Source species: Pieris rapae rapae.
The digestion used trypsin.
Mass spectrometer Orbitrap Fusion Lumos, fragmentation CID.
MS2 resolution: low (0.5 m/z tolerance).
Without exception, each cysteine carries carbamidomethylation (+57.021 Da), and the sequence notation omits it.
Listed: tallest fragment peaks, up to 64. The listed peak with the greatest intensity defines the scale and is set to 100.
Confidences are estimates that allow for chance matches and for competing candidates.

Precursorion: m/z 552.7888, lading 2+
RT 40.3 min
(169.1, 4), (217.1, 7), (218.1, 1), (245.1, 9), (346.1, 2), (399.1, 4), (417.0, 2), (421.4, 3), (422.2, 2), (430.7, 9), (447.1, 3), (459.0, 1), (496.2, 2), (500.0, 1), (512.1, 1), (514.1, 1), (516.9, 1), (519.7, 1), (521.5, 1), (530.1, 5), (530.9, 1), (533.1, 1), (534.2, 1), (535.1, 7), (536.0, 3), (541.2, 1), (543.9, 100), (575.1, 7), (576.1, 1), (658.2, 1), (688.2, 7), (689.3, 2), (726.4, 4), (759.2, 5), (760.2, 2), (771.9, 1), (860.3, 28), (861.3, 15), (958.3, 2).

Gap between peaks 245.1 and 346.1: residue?
The two peaks differ by 101.0; this matches threonine (T), residue mass 101.0.

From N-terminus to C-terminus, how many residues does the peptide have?
It contains 10 residues.

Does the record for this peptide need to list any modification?
The answer is no.

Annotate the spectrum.
447.1 y4 | 575.1 y5 +Q | 688.2 y6 +I | 759.2 y7 +A | 860.3 y8 +T | 430.7 y8++ | 496.2 y9++ +M | 245.1 b2 +IM | 346.1 b3 +T | 417.0 b4 +A | 530.1 b5 +I | 658.2 b6 +Q | 399.1 b4-H2O | 512.1 b5-H2O | 217.1 a2 | 543.9 precursor-H2O++ | 530.9 b5 isotope | 576.1 y5 isotope | 689.3 y6 isotope | 760.2 y7 isotope | 861.3 y8 isotope

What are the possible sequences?
1. IMTAIQNGEK	confident

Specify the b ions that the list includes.
b2, b3, b4, b5 and b6.

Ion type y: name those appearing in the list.
y4, y5, y6, y7, y8 and y9.

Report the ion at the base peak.
The peak at m/z 543.9 comes from precursor-H2O++, that is, the whole peptide after loss of water.

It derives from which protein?
Uncharacterized protein (PIBRA_LOCUS9432, A0A9P0TKD3, Pieris brassicae), residues 95 to 104; it is shared, with other genes numbering 1.